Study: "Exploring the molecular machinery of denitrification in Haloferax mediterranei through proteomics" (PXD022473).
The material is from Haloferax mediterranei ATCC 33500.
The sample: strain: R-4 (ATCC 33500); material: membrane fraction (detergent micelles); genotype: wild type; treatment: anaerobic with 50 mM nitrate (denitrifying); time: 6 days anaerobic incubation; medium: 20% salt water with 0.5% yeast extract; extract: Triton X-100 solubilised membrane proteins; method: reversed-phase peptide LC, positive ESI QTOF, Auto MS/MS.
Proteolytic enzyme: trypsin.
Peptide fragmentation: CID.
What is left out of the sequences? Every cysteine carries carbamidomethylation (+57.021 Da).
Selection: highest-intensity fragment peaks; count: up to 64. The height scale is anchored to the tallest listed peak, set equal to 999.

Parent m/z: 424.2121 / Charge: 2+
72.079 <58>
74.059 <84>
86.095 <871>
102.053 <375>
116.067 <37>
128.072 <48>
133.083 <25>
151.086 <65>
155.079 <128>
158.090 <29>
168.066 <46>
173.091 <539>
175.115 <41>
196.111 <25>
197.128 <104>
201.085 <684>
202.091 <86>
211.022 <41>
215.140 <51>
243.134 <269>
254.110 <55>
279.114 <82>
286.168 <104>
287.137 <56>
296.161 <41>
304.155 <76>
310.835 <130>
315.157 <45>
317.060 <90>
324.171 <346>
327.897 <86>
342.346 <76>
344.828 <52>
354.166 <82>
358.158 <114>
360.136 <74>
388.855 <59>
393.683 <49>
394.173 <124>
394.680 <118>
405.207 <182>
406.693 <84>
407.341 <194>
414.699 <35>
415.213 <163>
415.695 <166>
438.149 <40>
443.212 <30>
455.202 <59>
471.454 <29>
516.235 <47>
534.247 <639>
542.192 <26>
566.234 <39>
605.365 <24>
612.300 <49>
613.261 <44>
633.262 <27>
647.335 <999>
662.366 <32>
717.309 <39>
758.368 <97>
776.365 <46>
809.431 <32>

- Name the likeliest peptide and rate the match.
  AEIETER
Match probability: 95%
Also possible: none

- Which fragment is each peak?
  imm(T) = 74.059 | imm(L/I) = 86.095 | imm(E) = 102.053 | y1-NH3+ = 158.090 | a2+ = 173.091 | y1+ = 175.115 | b2+ = 201.085 | internal-EI = 243.134 | y2-NH3+ = 287.137 | b3-H2O+ = 296.161 | y2+ = 304.155 | y5++ = 324.171 | internal-ETE = 360.136 | y3+ = 405.207 | a4+ = 415.213 | prec-NH3++ = 415.695 | b4+ = 443.212 | y4-H2O+ = 516.235 | y4+ = 534.247 | y5+ = 647.335 | y6-H2O+ = 758.368 | y6+ = 776.365

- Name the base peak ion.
  m/z 647.335 is identified as y5+, representing the last 5 residues (IETER), charge 1+.

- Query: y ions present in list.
  y1, y2, y3, y4, y5 and y6.

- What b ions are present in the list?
  b2 and b4.

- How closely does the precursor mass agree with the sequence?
  That is an error of +1.6 ppm, since the calculated m/z is 424.2114.